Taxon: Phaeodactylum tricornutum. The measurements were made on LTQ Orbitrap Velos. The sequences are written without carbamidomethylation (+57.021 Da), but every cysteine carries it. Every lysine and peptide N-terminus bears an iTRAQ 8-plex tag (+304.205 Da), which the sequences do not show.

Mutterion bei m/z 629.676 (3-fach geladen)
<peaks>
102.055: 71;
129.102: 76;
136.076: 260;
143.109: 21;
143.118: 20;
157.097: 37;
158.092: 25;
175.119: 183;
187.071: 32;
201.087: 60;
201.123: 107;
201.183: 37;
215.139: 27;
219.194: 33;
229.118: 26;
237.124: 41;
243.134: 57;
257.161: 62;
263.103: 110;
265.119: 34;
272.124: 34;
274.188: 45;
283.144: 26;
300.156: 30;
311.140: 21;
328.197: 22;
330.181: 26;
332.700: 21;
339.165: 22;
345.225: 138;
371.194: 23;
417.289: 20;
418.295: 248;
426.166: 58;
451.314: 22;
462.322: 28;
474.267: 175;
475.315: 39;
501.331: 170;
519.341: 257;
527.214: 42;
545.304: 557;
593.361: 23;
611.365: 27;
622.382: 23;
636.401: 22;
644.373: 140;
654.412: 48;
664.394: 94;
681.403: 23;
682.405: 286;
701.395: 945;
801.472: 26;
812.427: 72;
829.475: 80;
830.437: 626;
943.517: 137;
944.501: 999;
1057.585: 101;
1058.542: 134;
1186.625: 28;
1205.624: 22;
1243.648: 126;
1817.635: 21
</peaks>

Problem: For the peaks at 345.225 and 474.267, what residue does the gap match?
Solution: The step is 129.042; glutamate (E) has residue mass 129.043 and matches it.

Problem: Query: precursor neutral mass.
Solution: Multiplying (m/z − 1.00728) by 3 gives a neutral mass of 1886.006 Da.

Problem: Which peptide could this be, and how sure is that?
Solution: LTYFDIEGVAEAVR, probability 0.99

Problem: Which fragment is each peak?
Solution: imm(E) = 102.055 | int GV-CO = 129.102 | imm(Y) = 136.076 | int GV = 157.097 | y1-NH3 = 158.092 | y1 = 175.119 | int EG = 187.071 | int AE = 201.087 | int DI-CO = 201.123 | int IE-CO = 215.139 | int DI = 229.118 | int TY-CO = 237.124 | int IE = 243.134 | y2-NH3 = 257.161 | int FD = 263.103 | int TY = 265.119 | int AEA = 272.124 | y2 = 274.188 | int YF-CO = 283.144 | int IEG = 300.156 | int YF = 311.140 | y3-NH3 = 328.197 | y3 = 345.225 | int VAEA = 371.194 | b1 = 418.295 | int YFD = 426.166 | y4 = 474.267 | b2-H2O = 501.331 | b2 = 519.341 | int TYFD = 527.214 | y5 = 545.304 | y6 = 644.373 | a3 = 654.412 | b3-H2O = 664.394 | b3 = 682.405 | y7 = 701.395 | a4 = 801.472 | y8-H2O = 812.427 | b4 = 829.475 | y8 = 830.437 | y9 = 943.517 | b5 = 944.501 | b6 = 1057.585 | y10 = 1058.542 | b7 = 1186.625 | y11 = 1205.624 | b8 = 1243.648

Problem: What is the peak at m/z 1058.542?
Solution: The identity of the m/z 1058.542 peak is y10: the last 10 residues (DIEGVAEAVR), charge 1+.

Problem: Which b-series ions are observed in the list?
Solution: b1, b2, b3, b4, b5, b6, b7 and b8.